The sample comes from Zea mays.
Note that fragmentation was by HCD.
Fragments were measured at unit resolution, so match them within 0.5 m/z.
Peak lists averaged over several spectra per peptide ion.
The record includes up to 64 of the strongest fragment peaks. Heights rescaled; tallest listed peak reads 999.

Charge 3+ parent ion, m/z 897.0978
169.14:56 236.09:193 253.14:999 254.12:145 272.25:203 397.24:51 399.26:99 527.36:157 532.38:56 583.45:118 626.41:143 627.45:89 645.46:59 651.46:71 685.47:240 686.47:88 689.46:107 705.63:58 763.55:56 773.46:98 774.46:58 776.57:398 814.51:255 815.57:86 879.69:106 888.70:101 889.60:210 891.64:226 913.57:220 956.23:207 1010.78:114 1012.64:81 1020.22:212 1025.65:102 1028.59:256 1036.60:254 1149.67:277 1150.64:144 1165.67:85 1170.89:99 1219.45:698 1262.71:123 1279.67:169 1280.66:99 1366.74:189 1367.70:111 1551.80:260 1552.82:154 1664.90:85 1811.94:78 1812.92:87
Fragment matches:
mz,ion
272.25,y2 +PR
685.47,y6
814.51,y7 +E
913.57,y8 +V
1028.59,y9 +D
1165.67,y10 +H
583.45,y10++
1279.67,y12 +GG
1366.74,y13 +S
1551.80,y15 +GQ
776.57,y15++
1664.90,y16 +L
1811.94,y17 +F
956.23,y18++ +V
1020.22,y19++ +Q
1170.89,y22++ +GMI
1219.45,y23++ +P
253.14,b2 +DH
651.46,b6
1025.65,b9 +QVF
626.41,b18+++
686.47,y6 isotope
815.57,y7 isotope
1280.66,y12 isotope
1367.70,y13 isotope
1552.82,y15 isotope
1812.92,y17 isotope
Shortlist:
#1 DHPGMIQVFLGQSGGHDVEGNELPR	almost certain, 99%
Mods: none | Order not fixed by the main ion series: D1-H2, G4-I6, G11-Q12, G20-L23, P24-R25